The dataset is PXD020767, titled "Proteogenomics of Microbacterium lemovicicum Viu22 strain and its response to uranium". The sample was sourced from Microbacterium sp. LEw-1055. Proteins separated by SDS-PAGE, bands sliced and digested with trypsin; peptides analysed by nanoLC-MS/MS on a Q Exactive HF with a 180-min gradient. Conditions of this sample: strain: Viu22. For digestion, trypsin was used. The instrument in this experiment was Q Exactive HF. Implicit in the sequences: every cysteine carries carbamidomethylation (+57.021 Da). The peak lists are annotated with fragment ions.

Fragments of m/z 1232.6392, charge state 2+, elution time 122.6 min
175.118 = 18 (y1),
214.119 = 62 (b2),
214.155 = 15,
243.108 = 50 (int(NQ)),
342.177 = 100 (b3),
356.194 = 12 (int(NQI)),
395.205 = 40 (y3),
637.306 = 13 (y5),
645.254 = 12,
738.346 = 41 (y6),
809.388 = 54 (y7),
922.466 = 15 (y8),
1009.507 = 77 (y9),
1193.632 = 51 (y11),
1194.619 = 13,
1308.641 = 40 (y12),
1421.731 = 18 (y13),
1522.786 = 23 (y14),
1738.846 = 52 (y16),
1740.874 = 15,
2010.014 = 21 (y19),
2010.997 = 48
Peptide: VNQIGTLSETLDAISLATQNGYR (confidence 0.99)
Modified residues: none | Elemental formula: C105H174N30O38 | Calculated monoisotopic mass: 2463.2605 Da | Mass error: +1.3 ppm | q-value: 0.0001 | Neutral mass: 2463.264 Da | Stretches of unproven order: V1-N2, G5-L7, S8-E9, A13-I14, Q19-N20, G21-Y22